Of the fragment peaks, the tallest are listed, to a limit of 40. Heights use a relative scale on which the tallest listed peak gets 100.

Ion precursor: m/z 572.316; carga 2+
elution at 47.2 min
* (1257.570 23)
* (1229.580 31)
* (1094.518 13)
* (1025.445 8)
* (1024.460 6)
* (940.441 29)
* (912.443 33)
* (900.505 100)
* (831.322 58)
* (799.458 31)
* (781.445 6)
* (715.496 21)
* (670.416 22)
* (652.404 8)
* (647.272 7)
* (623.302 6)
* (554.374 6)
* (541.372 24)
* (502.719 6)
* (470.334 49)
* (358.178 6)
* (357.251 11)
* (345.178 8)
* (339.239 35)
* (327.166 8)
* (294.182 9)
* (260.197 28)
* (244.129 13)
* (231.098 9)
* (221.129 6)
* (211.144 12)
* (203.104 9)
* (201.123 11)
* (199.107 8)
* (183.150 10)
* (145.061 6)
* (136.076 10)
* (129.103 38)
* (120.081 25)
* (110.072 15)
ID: SGVTEEAPLKL
ID confidence: high, 99%
Mods: none; Elemental formula: C50H86N12O18; Calculated monoisotopic mass: 1142.6183 Da; Bond coverage: 7 of 10; Species: Homo sapiens; Neutral mass: 1142.617 Da; Order taken from the database: S1-G2, P8-L9, K10-L11
Peak annotations:
260.197 → y2
470.334 → y4
541.372 → y5
670.416 → y6
799.458 → y7
900.505 → y8
145.061 → b2
244.129 → b3
345.178 → b4
652.404 → y6-H2O
781.445 → y7-H2O
327.166 → b4-H2O
339.239 → internal PLK

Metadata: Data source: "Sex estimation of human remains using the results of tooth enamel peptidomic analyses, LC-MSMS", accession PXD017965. Sample source (organism): Homo sapiens. Sample conditions: material: tooth enamel (archaeological remains). No protease was added before measurement. Mass spectrometer used: Q Exactive.